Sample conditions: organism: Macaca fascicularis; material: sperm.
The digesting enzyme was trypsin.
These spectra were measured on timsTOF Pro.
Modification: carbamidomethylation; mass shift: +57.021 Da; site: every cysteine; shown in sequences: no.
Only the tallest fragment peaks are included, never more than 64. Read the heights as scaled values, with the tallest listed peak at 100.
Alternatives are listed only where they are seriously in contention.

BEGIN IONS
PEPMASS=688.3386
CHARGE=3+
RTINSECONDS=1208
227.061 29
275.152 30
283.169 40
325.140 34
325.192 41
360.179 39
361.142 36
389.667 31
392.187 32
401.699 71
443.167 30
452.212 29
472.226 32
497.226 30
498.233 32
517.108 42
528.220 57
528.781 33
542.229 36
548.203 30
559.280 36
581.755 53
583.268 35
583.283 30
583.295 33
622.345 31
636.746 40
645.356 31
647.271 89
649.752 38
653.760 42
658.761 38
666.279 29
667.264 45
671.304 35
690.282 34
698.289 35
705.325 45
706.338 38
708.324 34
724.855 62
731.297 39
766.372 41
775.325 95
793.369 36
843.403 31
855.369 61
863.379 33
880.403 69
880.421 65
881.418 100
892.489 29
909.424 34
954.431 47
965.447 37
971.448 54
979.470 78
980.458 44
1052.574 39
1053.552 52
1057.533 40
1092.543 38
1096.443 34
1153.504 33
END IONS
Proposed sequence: [+43.0058]-VQDKTCPVIVSSTAHYSK
Reliability: 0.35
Observed mass: 2061.994 Da
Fragment annotation: 497.23: b4-NH3+; 583.30: b10-H2O++; 706.34: y6+; 724.86: y13++; 766.37: y14-H2O++; 775.33: b6+; 793.37: y7+; 855.37: b7-NH3+; 863.38: y8-NH3+; 880.42: y8+; 954.43: b8-NH3+; 971.45: b8+; 979.47: y9+; 1092.54: y10+